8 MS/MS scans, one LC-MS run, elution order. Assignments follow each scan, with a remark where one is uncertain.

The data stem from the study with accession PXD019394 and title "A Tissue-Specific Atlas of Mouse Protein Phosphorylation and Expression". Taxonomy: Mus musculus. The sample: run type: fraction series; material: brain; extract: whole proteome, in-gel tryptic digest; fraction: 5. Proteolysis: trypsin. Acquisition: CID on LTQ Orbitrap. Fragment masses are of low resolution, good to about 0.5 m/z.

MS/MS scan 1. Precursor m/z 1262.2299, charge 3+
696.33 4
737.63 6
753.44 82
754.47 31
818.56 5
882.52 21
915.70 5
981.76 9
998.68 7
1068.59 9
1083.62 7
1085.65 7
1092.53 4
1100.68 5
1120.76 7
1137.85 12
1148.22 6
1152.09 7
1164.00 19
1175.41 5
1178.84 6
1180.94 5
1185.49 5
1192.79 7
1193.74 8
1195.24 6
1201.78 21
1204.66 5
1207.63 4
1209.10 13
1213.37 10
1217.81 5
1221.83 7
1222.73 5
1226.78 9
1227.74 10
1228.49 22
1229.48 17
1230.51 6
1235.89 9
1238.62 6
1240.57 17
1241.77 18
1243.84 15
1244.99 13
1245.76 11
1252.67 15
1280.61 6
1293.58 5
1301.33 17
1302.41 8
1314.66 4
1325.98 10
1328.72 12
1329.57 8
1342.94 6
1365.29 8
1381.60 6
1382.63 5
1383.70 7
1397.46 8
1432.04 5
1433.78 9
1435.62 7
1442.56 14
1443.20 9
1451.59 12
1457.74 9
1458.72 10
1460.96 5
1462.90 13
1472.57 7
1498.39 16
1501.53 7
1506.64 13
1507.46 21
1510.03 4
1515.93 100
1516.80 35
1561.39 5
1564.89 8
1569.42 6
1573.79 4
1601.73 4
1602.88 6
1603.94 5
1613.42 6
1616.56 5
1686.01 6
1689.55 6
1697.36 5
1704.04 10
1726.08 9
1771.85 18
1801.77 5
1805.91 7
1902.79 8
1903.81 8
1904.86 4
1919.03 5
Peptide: SLESHWSSWEVEGSWDQ(+0.98)GWQEPSSVEPPPEGTR as its M+1 isotope, probability 60% or SLESHWSSWEVEGSWDQGWQ(+0.98)EPSSVEPPPEGTR as its M+1 isotope, probability 20% or SLESHWSSWEVEGSWDQGWQEPSSVEPPPEGTR as its M+2 isotope, probability 10%
Species: Mus musculus
Explained peaks, taking the likeliest candidate:
753.44  y7
754.47  y7 M+1
882.52  y8
1068.59  y10
1137.85  b19^2
1164.00  y21^2
1228.49  y22^2
1252.67  y12
1328.72  b11
1329.57  b11 M+1
1435.62  y25^2
1442.56  b25-18^2
1451.59  b25^2
1457.74  b12
1515.93  b26^2
1564.89  b27^2
1573.79  a14
1601.73  b14
1613.42  b28^2
1902.79  b16
1903.81  b16 M+1

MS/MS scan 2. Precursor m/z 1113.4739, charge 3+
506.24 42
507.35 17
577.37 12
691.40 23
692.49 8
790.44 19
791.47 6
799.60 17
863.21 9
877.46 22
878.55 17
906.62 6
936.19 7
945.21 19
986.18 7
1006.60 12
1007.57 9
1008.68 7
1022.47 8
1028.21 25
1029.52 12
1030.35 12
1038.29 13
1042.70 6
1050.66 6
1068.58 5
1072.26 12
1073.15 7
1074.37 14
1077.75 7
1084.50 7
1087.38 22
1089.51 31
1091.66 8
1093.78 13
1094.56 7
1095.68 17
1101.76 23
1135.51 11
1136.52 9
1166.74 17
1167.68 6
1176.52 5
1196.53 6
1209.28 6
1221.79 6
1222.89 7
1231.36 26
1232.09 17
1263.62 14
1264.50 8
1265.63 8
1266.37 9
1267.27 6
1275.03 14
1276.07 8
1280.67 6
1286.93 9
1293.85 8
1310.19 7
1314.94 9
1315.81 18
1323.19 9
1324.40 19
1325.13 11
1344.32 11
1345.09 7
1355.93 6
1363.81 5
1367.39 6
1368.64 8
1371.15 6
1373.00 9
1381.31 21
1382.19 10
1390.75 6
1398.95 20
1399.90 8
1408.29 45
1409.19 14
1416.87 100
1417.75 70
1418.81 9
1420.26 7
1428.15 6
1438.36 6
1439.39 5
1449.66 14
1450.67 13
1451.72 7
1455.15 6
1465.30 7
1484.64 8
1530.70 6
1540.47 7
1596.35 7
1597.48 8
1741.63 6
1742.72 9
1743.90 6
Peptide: MTSAFIDHFGFN(+0.98)DEEFGEQEESVNAPFDK, probability 70% or MTSAFIDHFGFNDEEFGEQ(+0.98)EESVNAPFDK, probability 15%
Species: Mus musculus
Explained peaks, taking the likeliest candidate:
506.24  y4
507.35  y4 M+1
577.37  y5
691.40  y6
692.49  y6 M+1
790.44  y7
791.47  y7 M+1
877.46  y8
1006.60  y9
1007.57  y9 M+1
1022.47  a9
1029.52  b18-18^2
1038.29  b18^2
1089.51  b10-18
1135.51  y10
1136.52  y10 M+1
1231.36  b21^2
1263.62  y11
1264.50  y11 M+1
1275.03  b22^2
1286.93  y22^2
1408.29  b25-18^2
1416.87  b25^2
1449.66  y13
1450.67  y13 M+1
1484.64  b13
1742.72  b15
1743.90  b15 M+1

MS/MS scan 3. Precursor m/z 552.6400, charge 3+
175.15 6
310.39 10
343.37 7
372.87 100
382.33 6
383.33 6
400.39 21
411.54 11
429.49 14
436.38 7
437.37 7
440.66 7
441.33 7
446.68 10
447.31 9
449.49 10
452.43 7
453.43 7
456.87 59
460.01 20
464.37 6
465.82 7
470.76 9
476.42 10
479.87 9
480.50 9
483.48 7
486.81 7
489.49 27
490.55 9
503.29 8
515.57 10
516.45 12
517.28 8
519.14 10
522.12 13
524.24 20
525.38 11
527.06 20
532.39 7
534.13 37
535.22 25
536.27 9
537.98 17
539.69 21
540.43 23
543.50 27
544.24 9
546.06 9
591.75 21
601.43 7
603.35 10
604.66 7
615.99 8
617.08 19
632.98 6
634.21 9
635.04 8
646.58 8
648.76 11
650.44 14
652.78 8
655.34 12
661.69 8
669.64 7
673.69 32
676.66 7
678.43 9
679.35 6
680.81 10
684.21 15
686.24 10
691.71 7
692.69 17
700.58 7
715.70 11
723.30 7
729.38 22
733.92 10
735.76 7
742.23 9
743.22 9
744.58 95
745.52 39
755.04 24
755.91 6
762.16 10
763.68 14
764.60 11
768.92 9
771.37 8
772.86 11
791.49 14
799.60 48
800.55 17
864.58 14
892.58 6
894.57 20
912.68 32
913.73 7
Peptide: FWDASAITLQVLYK as its M+1 isotope, probability 65%
Explained peaks:
446.68  b8^2
489.49  y8^2
503.29  b9^2
617.08  b11^2
650.44  y5
661.69  y12^2
673.69  b12^2
678.43  b6
791.49  b7
864.58  y7
892.58  b8

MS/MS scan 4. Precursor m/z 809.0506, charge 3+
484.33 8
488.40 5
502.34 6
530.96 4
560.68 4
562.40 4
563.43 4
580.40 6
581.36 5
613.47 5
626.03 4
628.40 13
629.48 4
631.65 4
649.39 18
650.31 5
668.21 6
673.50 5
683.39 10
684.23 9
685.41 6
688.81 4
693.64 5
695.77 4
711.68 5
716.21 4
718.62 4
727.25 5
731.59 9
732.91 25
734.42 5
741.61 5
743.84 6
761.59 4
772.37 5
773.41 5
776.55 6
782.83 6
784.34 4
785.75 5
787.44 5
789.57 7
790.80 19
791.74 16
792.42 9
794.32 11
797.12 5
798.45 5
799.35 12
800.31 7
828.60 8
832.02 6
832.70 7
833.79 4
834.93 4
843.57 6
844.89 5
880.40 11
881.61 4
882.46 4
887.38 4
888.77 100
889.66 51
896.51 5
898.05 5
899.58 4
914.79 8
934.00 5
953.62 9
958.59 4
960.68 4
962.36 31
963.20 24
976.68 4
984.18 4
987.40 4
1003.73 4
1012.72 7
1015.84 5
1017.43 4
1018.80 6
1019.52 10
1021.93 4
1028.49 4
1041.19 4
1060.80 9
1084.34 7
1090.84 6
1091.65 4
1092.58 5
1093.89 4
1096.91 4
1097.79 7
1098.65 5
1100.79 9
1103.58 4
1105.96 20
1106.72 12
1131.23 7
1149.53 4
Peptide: DVSSLFPDVVN(+0.98)C(+57.02)MQTDNLELK, probability 50% or DVSSLFPDVVNC(+57.02)MQ(+0.98)TDNLELK, probability 15% or DVSSLFPDVVNC(+57.02)MQTDNLELK as its M+1 isotope, probability 5%
Explained peaks, taking the likeliest candidate:
484.33  y4-18 or b5-18
649.39  b6
650.31  b6 M+1
731.59  y6
888.77  y15^2
953.62  b17-18^2 or y16-18^2
962.36  b17^2 or y16^2
1105.96  y19^2

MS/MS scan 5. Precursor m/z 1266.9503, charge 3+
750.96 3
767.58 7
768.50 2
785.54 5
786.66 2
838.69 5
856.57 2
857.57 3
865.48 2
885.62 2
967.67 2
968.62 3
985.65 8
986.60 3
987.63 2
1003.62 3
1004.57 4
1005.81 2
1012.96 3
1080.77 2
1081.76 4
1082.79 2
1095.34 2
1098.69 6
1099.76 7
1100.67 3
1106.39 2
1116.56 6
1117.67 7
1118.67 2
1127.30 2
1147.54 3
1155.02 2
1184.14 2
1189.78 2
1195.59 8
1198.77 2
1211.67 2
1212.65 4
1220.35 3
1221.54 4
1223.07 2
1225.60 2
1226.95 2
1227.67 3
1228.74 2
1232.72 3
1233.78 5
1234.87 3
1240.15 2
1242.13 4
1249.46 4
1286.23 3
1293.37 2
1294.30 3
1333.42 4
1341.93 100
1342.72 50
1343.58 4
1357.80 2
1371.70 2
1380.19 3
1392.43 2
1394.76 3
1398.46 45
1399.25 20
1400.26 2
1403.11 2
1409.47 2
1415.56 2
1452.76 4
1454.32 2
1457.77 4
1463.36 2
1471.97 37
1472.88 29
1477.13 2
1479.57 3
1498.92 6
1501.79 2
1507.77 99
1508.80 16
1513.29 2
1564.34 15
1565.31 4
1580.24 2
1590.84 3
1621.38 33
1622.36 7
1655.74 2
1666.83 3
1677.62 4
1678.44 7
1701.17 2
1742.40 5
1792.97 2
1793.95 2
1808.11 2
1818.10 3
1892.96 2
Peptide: TLTEINIAFLPYESQVYSLDSADSFQ(+0.98)SFYSPHK, probability 80% or TLTEINIAFLPYESQ(+0.98)VYSLDSADSFQSFYSPHK, probability 5%
Species: Mus musculus
Explained peaks, taking the likeliest candidate:
785.54  b7
786.66  b7 M+1
856.57  b8
985.65  b9-18
1003.62  b9
1116.56  b10
1147.54  y20^2
1341.93  y23^2
1398.46  y24^2
1471.97  y25^2
1501.79  y13
1507.77  y26^2
1564.34  y27^2
1621.38  y28^2
1742.40  y30^2
1792.97  y31^2

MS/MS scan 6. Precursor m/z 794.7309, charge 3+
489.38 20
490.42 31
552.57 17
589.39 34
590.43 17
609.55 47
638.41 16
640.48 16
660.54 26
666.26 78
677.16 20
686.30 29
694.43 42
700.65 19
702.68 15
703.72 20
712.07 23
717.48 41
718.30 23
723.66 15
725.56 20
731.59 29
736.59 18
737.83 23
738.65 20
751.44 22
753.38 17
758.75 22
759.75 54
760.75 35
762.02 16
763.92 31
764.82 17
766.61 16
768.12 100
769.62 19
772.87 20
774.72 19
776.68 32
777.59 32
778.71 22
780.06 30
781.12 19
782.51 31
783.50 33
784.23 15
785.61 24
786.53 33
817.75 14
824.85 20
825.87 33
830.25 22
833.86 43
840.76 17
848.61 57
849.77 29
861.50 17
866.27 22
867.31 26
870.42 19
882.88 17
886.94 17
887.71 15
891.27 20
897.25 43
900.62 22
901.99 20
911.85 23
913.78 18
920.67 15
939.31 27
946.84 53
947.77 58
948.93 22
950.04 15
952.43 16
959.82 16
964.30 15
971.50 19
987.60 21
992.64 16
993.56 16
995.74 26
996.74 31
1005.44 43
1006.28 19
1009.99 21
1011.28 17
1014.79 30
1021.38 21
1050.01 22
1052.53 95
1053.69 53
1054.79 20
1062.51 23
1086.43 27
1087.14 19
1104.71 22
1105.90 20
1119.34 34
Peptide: N(+0.98)GIGYHYILANLGFMDIDLNK, probability 85%
Share of listed intensity explained: 29%
Species: Mus musculus
Explained peaks:
489.38  y4
552.57  b10^2
609.55  b11^2
640.48  y11^2
666.26  b12^2
694.43  b13^2
717.48  y6
718.30  y6 M+1
768.12  b14^2
833.86  b15^2
848.61  y7
849.77  y7 M+1
891.27  b16^2
947.77  b17^2
1005.44  b18^2
1052.53  y9
1053.69  y9 M+1

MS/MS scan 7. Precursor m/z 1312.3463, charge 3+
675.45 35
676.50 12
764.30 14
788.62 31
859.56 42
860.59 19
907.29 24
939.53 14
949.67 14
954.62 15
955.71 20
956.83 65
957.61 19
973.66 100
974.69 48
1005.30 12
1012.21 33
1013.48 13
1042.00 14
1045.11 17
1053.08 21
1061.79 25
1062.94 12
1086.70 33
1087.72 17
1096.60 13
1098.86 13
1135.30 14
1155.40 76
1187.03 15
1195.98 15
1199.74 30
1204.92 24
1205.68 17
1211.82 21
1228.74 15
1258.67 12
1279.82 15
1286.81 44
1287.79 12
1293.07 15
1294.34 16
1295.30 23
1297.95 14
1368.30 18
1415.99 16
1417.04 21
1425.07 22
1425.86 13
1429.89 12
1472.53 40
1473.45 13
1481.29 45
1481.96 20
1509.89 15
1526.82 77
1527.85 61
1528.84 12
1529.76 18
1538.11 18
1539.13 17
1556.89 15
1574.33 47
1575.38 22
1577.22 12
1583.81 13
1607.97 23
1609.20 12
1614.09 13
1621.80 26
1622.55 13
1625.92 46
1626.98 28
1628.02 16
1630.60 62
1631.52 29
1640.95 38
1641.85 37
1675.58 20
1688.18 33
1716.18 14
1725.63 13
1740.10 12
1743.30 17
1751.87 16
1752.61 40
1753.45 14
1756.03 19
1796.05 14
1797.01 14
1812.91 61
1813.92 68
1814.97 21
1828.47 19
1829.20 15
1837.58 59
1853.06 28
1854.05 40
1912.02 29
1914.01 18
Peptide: STLLATIQEHGYPTINLGIVGDN(+0.98)PDDLLNALNEGISR, probability 55% or STLLATIQEHGYPTINLGIVGDNPDDLLN(+0.98)ALNEGISR, probability 25% or STLLATIQEHGYPTINLGIVGDNPDDLLNALNEGISR as its M+1 isotope, probability 5%
Species: Mus musculus
Explained peaks, taking the likeliest candidate:
675.45  y6
676.50  y6 M+1
788.62  y7
859.56  y8
860.59  y8 M+1
955.71  b18^2
956.83  y18^2
973.66  y9
974.69  y9 M+1
1012.21  b19^2
1061.79  b20^2
1086.70  y10
1087.72  y10 M+1
1098.86  y21^2
1199.74  y11
1429.89  y13
1481.96  b28^2
1509.89  y14-17
1526.82  y14
1527.85  y14 M+1
1574.33  b30^2
1607.97  b15-18
1625.92  b15
1626.98  b15 M+1
1641.85  y15
1688.18  b32^2
1725.63  y32^2
1752.61  b33^2
1813.92  y17
1814.97  y17 M+1
1828.47  b35-18^2
1837.58  b35^2
1853.06  b17

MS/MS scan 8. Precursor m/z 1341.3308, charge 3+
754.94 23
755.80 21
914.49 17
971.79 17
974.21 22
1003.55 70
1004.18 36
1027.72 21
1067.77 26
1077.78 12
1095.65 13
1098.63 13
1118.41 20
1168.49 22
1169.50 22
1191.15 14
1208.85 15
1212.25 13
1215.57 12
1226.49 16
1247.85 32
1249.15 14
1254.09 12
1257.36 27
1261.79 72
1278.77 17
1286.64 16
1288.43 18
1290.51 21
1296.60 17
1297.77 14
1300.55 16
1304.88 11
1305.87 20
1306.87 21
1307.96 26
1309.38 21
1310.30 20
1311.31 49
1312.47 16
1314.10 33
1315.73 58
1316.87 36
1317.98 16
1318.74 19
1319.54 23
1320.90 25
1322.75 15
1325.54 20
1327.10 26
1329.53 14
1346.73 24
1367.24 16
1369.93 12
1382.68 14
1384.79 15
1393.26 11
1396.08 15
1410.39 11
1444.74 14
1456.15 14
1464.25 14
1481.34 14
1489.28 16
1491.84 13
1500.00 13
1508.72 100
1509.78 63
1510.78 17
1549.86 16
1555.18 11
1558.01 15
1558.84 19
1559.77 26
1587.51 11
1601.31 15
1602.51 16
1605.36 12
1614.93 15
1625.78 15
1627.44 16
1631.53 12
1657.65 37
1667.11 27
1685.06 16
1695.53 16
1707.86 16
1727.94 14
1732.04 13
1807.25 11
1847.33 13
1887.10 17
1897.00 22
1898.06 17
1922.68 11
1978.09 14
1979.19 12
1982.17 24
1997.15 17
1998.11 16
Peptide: LESLTDASSPVSVLVWTTQPWTIPANQAIC(+57.02)YM(+15.99)PEAK as its M+2 isotope, probability 90%
Share of listed intensity explained: 28%
Species: Mus musculus
Explained peaks:
914.49  y7
1003.55  y17^2
1067.77  y18^2
1098.63  y9
1168.49  y20^2
1169.50  b12-18
1226.49  y10
1247.85  b23-18^2
1261.79  y21^2
1286.64  b13
1311.31  y22^2
1508.72  y13
1509.78  y13 M+1
1558.84  y27^2
1602.51  y28^2
1685.06  b16
1887.10  b18